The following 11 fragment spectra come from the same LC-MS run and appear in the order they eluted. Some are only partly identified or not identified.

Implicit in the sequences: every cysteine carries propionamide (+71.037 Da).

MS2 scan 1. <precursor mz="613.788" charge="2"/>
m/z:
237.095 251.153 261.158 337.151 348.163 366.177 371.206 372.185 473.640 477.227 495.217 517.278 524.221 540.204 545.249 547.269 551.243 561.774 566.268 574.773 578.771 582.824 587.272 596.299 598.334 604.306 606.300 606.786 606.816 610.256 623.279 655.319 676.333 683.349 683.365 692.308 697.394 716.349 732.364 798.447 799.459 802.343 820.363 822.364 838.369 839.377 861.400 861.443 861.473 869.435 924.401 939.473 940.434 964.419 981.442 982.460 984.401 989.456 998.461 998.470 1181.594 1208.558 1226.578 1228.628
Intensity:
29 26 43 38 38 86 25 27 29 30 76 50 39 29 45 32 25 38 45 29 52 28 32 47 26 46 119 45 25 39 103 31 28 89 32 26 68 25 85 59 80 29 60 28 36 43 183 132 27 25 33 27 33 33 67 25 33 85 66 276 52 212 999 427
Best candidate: no reliable match

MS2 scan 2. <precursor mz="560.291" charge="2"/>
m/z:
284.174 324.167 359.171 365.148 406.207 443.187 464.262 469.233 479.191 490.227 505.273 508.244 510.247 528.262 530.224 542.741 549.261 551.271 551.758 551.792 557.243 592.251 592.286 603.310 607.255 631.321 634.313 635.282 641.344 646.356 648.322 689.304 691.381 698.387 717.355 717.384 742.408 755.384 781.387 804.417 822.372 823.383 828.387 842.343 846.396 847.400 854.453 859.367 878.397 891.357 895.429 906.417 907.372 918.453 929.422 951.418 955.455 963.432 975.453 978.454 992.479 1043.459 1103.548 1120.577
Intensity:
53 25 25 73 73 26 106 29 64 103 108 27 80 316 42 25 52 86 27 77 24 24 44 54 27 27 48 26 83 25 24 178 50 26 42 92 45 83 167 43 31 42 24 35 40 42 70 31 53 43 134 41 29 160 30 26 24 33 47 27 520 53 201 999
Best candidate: unidentified

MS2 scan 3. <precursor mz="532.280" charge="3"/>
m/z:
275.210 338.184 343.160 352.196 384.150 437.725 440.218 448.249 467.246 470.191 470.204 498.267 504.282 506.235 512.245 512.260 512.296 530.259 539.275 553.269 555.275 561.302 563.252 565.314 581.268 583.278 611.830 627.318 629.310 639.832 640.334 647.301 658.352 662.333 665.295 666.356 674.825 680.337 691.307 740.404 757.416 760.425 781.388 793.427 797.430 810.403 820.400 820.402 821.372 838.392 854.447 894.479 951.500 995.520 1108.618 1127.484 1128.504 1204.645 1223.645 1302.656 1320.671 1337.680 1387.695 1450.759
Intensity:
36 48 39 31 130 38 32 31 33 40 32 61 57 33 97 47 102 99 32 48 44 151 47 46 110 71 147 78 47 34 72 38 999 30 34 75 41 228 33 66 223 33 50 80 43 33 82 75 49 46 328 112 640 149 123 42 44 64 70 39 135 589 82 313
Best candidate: unassigned

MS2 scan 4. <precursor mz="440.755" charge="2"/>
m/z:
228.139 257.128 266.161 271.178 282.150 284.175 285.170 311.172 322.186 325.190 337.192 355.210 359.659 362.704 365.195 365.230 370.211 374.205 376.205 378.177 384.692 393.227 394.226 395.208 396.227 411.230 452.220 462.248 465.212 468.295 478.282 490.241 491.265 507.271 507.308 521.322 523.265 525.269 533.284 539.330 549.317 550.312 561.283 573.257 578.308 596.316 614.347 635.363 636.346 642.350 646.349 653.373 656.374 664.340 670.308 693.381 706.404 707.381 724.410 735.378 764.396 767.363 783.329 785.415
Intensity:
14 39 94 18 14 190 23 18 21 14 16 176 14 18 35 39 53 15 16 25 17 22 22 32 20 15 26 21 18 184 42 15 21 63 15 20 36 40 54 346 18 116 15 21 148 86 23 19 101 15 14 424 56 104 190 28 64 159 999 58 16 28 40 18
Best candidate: unknown

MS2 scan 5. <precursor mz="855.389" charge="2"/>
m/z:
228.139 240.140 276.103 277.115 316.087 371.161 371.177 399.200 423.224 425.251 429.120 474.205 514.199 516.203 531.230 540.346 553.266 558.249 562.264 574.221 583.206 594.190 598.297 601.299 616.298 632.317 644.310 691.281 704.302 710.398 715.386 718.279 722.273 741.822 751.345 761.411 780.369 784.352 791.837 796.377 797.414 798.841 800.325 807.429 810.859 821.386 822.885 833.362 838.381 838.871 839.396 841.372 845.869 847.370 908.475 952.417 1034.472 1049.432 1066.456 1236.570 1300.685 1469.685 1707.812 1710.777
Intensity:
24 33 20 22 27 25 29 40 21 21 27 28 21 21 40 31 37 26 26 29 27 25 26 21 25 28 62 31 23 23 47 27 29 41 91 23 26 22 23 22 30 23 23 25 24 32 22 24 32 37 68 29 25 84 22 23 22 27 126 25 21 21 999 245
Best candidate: unknown

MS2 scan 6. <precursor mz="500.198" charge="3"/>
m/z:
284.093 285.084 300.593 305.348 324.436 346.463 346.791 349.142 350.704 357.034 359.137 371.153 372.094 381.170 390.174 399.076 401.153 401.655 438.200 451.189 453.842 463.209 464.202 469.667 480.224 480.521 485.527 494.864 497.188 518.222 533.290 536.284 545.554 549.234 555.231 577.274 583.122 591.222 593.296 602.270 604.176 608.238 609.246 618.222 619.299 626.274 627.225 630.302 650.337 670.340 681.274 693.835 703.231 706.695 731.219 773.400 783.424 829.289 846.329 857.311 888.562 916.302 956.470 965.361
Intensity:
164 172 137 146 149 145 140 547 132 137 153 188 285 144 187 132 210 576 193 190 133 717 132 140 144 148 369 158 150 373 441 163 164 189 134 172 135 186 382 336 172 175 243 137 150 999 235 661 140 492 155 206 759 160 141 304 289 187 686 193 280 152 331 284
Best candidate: no reliable match

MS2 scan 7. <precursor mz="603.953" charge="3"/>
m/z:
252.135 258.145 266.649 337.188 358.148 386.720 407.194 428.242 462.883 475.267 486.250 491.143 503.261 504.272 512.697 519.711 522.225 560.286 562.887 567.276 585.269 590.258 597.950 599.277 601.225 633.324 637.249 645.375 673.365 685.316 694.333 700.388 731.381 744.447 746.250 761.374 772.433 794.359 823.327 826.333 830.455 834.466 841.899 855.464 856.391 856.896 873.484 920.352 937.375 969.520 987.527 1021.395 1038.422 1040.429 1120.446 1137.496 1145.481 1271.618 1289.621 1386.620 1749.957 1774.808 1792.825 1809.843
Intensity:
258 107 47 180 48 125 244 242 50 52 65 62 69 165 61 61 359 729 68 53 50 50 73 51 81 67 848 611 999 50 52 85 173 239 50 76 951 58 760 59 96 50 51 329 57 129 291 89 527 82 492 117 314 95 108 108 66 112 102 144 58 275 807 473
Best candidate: not identified

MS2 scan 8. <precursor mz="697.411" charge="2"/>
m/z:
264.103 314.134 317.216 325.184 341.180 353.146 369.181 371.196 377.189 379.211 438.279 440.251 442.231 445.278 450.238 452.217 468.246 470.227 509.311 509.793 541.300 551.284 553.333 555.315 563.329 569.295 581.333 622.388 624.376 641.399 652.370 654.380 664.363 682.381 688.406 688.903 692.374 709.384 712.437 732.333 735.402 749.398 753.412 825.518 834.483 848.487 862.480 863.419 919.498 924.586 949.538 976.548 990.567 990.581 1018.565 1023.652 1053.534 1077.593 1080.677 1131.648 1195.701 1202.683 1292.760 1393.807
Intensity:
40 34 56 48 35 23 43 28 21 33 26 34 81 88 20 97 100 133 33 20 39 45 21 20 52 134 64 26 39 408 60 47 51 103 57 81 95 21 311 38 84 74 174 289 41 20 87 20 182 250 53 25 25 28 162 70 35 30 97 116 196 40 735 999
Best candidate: unidentified

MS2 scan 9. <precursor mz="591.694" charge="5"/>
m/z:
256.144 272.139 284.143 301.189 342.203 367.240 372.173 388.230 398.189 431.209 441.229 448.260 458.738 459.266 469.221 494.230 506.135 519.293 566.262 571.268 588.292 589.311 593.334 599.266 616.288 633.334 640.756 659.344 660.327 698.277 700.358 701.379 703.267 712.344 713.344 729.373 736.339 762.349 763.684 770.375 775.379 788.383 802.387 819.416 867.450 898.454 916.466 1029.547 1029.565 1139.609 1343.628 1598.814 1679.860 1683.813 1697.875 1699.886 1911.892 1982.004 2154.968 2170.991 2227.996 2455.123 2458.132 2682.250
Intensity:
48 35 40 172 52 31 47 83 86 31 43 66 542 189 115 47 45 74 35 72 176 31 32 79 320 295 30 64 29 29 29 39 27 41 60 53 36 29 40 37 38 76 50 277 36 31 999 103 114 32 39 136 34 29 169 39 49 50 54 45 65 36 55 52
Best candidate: none found

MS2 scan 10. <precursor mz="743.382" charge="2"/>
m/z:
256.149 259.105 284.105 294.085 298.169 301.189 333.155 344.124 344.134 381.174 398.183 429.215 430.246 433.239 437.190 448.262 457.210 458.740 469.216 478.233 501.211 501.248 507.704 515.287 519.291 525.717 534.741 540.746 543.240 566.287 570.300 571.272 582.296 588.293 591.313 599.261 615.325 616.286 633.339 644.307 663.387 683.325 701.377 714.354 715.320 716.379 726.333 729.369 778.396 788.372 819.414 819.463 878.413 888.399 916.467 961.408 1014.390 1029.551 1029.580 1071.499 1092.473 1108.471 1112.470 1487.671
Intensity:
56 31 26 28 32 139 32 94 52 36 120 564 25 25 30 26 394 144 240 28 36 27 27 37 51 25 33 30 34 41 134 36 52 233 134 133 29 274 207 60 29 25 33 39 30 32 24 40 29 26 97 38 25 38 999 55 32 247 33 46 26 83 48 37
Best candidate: not identified

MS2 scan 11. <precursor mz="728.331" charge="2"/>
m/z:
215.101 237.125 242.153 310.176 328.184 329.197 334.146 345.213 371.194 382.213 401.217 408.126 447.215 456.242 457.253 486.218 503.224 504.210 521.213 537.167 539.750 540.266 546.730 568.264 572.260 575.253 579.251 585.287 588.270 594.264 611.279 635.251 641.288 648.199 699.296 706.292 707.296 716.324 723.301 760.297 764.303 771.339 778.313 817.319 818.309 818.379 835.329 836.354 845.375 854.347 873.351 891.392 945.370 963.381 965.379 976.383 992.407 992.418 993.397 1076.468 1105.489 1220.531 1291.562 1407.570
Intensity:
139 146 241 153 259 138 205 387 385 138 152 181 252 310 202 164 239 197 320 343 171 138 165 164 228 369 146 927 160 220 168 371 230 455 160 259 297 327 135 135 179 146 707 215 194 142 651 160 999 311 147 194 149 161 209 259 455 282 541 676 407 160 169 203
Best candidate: unidentified

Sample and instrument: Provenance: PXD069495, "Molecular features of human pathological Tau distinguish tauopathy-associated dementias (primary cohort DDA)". The sample analysed here came from Homo sapiens. The peptides come from proteins digested with trypsin. Tandem mass spectra were obtained on timsTOF Pro.